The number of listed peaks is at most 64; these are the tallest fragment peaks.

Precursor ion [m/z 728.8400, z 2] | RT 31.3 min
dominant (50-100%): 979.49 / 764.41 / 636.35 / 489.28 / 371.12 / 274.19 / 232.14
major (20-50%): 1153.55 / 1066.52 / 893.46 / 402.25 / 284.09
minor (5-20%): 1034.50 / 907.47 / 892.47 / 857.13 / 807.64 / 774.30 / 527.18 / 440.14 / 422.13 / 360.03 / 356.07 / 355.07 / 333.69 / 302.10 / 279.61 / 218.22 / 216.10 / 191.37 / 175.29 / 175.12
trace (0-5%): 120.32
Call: SSQ(deam)SSSQQFSGIGR
How sure: secure
PTMs: deamidation on Q3
Error: +4.4 ppm
Protein: Probable ATP-dependent RNA helicase DDX17 (DDX17, Q92841)
Protein positions: 671-684
Species: Homo sapiens
Neutral mass: 1455.665 Da
Residues whose order the peaks leave open: S1-S4, G11-I12
Assignments: 232.14 [y2], 489.28 [y5], 636.35 [y6], 764.41 [y7], 979.49 [y9], 402.25 [y4], 1066.52 [y10], 892.47 [y8], 175.12 [y1], 216.10 [internal SQ]

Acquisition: The specimen is from Homo sapiens. Protease used: trypsin. Precursors were fragmented using HCD.